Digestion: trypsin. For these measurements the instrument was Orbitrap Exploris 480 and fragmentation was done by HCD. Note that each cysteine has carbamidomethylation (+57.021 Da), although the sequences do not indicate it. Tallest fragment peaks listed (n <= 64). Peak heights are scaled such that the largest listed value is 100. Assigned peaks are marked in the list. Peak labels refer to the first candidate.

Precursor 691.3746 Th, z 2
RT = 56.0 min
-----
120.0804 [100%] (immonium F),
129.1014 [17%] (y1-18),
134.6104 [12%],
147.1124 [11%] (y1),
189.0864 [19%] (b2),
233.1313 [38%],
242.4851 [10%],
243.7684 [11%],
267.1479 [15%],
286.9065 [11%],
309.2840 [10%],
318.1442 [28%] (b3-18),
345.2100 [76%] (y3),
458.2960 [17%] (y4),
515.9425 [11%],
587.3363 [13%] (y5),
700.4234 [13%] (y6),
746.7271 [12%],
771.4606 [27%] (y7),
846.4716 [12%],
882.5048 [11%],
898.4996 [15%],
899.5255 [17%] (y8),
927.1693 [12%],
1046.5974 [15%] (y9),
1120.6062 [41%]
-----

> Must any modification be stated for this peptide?
Yes, list deamidation on Q8.

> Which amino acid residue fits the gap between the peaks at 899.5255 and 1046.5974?
gap=147.0719; residue=phenylalanine (F); residue mass=147.0684

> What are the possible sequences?
TSFFQALQ(deam)IPTK
Match confidence: very strong

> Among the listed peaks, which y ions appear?
y1, y3, y4, y5, y6, y7, y8 and y9.

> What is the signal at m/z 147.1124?
m/z: 147.1124 | Ion: y1 | Description: the last residue (K), charge 1+

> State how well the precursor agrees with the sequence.
Theoretical m/z 691.3717; mass error +4.1 ppm.